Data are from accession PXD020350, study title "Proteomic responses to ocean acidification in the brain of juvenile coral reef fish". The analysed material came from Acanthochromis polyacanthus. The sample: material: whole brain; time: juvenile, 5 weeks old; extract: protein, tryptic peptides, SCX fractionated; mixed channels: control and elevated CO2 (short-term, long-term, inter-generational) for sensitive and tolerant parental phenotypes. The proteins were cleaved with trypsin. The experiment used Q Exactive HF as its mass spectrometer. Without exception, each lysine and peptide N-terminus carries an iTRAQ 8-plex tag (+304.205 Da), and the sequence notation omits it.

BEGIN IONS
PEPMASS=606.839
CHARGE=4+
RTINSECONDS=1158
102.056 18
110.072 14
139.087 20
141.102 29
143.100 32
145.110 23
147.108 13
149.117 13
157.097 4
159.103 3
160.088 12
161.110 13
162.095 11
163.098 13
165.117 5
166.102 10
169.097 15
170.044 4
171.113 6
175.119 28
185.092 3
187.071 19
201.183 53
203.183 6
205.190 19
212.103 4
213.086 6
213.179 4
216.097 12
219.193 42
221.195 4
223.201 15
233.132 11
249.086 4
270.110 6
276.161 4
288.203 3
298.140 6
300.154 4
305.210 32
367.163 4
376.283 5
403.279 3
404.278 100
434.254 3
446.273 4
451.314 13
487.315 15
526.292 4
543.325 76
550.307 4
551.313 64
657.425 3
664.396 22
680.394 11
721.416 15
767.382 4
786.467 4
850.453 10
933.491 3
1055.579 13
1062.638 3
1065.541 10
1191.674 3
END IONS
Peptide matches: {"VM(+15.99)LGETNPAESKPGTIR": 0.99}
Modified residues: oxidation on M2; Chemical formula: C90[13C]14H178N28[15N]2O33S; Matched intensity: 46%; Cleavages seen: 12 of 16; Measured neutral mass: 2423.327 Da; Order not fixed by the main ion series: T6-N7, P8-A9, S11-K12, G14-T15
Ions assigned: 102.056: Imm-E, 175.119: y1, 288.203: y2, 298.140: internal-PAE, 300.154: internal-LGE, 305.210: cleaved tag, 376.283: a1, 404.278: b1, 446.273: y4, 487.315: b2-CH4SO, 526.292: y5-NH3, 543.325: y5, 551.313: b2, 664.396: b3, 680.394: y10^2, 721.416: b4, 850.453: b5, 933.491: b6-H2O, 1062.638: y7, 1065.541: b7, 1191.674: y8